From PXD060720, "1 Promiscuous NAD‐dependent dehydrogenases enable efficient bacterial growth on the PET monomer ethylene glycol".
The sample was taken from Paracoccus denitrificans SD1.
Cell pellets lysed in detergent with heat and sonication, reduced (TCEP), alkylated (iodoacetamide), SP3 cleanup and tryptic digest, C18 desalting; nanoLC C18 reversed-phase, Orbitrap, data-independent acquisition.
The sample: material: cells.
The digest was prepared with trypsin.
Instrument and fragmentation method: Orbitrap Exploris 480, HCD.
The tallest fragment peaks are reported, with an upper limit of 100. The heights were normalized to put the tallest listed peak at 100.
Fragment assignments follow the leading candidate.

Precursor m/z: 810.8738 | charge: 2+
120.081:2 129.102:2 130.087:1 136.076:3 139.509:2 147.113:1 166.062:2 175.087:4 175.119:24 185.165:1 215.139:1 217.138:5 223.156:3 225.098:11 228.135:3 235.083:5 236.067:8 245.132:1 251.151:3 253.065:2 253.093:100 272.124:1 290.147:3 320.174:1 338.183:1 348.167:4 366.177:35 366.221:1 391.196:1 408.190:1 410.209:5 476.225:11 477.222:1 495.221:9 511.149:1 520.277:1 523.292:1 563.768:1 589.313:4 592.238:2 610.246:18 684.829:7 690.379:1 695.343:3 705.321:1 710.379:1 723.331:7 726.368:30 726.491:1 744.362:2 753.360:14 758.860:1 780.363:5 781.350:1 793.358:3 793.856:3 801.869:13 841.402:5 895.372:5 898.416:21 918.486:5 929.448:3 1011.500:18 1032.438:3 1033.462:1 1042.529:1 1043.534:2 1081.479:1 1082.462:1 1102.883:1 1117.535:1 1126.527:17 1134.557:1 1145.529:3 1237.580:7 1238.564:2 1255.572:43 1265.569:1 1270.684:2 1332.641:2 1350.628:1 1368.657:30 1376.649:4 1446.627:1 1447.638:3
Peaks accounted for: 175.119 (y1+); 223.156 (int(HI-CO)); 225.098 (a2+); 235.083 (b2-H2O+); 251.151 (int(HI)); 253.093 (b2+); 290.147 (y2+); 338.183 (a3+); 348.167 (b3-H2O+); 366.177 (b3+); 476.225 (y3+); 495.221 (b4+); 563.768 (y9++); 589.313 (y4+); 592.238 (b5-H2O+); 610.246 (b5+); 684.829 (y11++); 705.321 (b6-H2O+); 723.331 (b6+); 726.368 (y5+); 744.362 (y12-H2O++); 753.360 (y12++); 801.869 (precursor-H2O++); 841.402 (y6+); 895.372 (b8+); 898.416 (y7+); 1011.500 (y8+); 1032.438 (b9+); 1126.527 (y9+); 1145.529 (b10+); 1255.572 (y10+); 1368.657 (y11+); 1446.627 (b12+)
Possible identities:
  DHIEDLGDHIWDR	0.99
PTMs: none; Theoretical neutral mass: 1619.7328 Da; Explained intensity: 80%; Bond coverage: 12 of 12; Neutral mass: 1619.733 Da; Stretches of unproven order: none